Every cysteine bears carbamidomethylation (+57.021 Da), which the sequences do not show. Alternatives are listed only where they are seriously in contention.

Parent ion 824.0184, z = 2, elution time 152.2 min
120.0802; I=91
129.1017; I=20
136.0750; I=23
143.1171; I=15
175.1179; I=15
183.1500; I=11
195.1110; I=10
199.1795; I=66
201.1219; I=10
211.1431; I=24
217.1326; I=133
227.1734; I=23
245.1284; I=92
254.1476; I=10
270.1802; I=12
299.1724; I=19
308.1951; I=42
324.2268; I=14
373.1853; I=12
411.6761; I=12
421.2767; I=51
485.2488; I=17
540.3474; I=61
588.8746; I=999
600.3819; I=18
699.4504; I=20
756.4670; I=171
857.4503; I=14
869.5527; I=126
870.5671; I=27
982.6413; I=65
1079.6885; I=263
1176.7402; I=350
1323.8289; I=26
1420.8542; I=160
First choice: LIPFPPLLGVILQAR (confidence 0.99)
Mass error: -3.7 ppm
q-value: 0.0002
From protein: Uncharacterized protein (MEDL_68361, A0A8S3VGG7)
Assigned peaks: 588.87 is y11++, 1176.74 is y11, 1079.69 is y10, 756.47 is y7, 1420.85 is y13, 217.13 is int. PF-CO, 869.55 is y8, 245.13 is int. PF, 120.08 is Imm-F, 199.18 is a2, 982.64 is y9, 540.35 is y10++, 421.28 is int. PPLL, 308.20 is int. PPL, 211.14 is int. IP, 227.17 is b2, 699.45 is y6, 600.38 is y5, 175.12 is y1, 324.23 is b3, 270.18 is int. LGV, 183.15 is int. IP-CO, 195.11 is int. PP

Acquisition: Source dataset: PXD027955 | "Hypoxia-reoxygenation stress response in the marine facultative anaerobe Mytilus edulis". Derived from Mytilus edulis. Digestion enzyme: trypsin. Note that the instrument was Q Exactive.